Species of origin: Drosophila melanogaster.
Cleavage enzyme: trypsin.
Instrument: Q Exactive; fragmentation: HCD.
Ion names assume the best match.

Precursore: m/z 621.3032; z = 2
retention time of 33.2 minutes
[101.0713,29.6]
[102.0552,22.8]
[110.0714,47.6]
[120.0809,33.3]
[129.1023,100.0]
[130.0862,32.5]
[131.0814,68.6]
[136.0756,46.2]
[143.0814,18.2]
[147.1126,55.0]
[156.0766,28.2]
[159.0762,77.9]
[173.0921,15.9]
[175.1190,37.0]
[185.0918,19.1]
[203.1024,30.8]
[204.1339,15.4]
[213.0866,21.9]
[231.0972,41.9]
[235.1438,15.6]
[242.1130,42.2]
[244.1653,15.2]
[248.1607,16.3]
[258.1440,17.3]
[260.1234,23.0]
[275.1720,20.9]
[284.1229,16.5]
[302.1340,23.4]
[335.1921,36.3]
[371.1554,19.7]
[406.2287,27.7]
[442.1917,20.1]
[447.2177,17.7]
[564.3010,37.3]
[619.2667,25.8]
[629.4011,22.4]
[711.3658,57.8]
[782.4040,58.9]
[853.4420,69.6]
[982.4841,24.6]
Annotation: y1 +K 147.11, y2 +T 248.16, y3 +S 335.19, y4 +A 406.23, y6 +SA 564.30, y7 +F 711.37, y8 +A 782.40, y9 +A 853.44, y10 +E 982.48, b2 +SA 159.08, b3 +T 260.12, y1-H2O 129.10, y1-NH3 130.09, b3-H2O 242.11, b4-H2O 371.16, b5-H2O 442.19, a2 131.08, internal-AA 143.08, internal-AT 173.09, internal-TE-CO 203.10, internal-TE-H2O 213.09, internal-TE 231.10, internal-ATE-H2O 284.12, internal-ATE 302.13, E immonium 102.06, F immonium 120.08
What it could be:
#1 SATEAAFSAASTK [confident, 99%]
Mods: none | Matched intensity: 73% | Cleavages seen: 10 of 12 | Species: Drosophila melanogaster | Order not shown by the fragments: S1-A2, S8-A9